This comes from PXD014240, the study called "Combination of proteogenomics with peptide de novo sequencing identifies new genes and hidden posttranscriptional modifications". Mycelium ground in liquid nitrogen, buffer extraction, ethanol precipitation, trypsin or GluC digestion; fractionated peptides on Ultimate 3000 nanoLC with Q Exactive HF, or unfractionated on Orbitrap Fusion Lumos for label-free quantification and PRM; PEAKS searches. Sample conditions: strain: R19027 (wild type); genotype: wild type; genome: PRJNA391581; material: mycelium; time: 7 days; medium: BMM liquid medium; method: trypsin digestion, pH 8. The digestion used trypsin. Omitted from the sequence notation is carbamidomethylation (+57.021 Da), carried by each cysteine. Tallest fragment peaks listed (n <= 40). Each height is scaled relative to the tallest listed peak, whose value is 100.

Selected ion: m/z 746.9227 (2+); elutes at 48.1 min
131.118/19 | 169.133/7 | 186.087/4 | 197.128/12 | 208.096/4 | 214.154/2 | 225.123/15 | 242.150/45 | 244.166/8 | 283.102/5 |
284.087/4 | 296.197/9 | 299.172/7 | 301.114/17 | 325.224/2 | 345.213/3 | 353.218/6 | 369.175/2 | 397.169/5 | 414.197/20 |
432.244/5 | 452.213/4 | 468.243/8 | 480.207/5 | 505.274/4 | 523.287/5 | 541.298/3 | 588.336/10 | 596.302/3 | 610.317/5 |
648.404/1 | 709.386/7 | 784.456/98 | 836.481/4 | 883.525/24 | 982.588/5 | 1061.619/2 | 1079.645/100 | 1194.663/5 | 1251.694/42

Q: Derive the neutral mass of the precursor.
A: 1491.831 Da, the result of (m/z minus 1.00728) times 2.

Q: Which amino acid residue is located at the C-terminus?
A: Lysine, i.e. K.

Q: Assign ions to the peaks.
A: y2 at 244.166, y3 at 345.213, y4 at 432.244, y6 at 588.336, y8 at 784.456, y9 at 883.525, y10 at 982.588, y11 at 1079.645, y12 at 1194.663, y13 at 1251.694, b2 at 242.150, b3 at 299.172, b4 at 414.197, b6 at 610.317, b7 at 709.386, b2-NH3 at 225.123, b4-NH3 at 397.169, a2 at 214.154, internal PV-CO at 169.133, internal QG at 186.087, internal PV at 197.128, internal PVV at 296.197, internal QGD at 301.114, internal VPVG at 353.218, internal GDPV at 369.175, internal PVGVST at 541.298

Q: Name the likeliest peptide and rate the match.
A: IQGDPVVPVGVSTPK
Assignment confidence: high, 99%